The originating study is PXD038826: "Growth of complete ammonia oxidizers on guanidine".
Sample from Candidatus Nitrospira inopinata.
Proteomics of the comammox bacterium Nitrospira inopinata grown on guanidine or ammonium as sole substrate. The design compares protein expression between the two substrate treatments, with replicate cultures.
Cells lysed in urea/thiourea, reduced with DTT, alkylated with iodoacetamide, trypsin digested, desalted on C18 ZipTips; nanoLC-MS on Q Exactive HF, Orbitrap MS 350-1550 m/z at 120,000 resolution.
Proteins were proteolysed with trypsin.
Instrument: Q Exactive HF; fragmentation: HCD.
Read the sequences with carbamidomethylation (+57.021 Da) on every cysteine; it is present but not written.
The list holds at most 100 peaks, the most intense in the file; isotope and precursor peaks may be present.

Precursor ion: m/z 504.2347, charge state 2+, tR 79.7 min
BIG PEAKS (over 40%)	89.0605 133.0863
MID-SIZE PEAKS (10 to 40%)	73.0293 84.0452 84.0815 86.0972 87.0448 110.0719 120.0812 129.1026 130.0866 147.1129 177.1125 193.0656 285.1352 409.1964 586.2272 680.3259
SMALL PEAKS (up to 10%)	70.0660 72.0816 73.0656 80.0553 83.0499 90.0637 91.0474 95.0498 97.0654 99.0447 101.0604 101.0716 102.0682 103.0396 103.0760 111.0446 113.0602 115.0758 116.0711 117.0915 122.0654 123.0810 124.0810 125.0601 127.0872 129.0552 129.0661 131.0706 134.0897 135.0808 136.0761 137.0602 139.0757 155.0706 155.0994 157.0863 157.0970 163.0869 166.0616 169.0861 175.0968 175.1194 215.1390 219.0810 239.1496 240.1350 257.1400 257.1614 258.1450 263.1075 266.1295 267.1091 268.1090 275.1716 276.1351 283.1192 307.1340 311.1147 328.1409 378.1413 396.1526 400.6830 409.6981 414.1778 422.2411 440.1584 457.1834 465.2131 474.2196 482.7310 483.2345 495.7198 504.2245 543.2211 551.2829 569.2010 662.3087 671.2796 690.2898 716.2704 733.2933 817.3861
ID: (+43.01)-FHEEFQK 85%; else anything else 15%
Modifications: carbamylation on the N-terminus
Formula: C46H62N12O14
Monoisotopic mass: 1006.4508 Da
Precursor mass error: +4.0 ppm
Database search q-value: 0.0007
Protein: Cytochrome c-554 (cycA, A0A0S4KP21)
Measured neutral mass: 1006.455 Da
Order not fixed by the main ion series: none
Fragment ions:
ion	m/z
E-H2O immonium	84.0452
K-NH3 immonium	84.0815
Q immonium	101.0716
H immonium	110.0719
F immonium	120.0812
y1-H2O	129.1026
y1-NH3	130.0866
y1	147.1129
a1	163.0869
y2-H2O	257.1614
y2	275.1716
b2	328.1409
HEE-H2O internal	378.1413
HEE internal	396.1526
y6-NH3 2+	400.6830
y6 2+	409.1964
y6 2+ isotope	409.6981
y3	422.2411
b3	457.1834
parent-NH3 2+	495.7198
HEEF internal	543.2211
y4	551.2829
b4	586.2272
y5-H2O	662.3087
y5	680.3259
b5	733.2933
y6	817.3861